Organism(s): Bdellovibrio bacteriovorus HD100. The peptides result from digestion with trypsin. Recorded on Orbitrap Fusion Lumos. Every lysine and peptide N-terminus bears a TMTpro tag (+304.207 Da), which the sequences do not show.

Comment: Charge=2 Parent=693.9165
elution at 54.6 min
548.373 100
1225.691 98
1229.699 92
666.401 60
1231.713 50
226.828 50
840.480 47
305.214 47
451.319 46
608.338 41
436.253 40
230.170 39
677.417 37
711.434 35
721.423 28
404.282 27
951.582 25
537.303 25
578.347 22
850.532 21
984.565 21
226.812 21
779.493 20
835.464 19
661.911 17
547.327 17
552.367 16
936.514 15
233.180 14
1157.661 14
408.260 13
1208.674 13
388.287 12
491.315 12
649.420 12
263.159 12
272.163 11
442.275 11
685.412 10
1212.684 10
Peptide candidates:
1. MTALNTK 99%
Modifications: only the fixed ones; Mass error: -1.0 ppm; Bonds covered: 6 of 6; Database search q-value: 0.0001; Species: Bdellovibrio bacteriovorus; Residues the ladder does not order: none
Interpreted peaks: 305.214: intact tag | 408.260: a1 | 436.253: b1 | 451.319: y1 | 537.303: b2 | 552.367: y2 | 608.338: b3 | 666.401: y3 | 685.412: prec-NH3 2+ | 721.423: b4 | 779.493: y4 | 835.464: b5 | 850.532: y5 | 936.514: b6 | 951.582: y6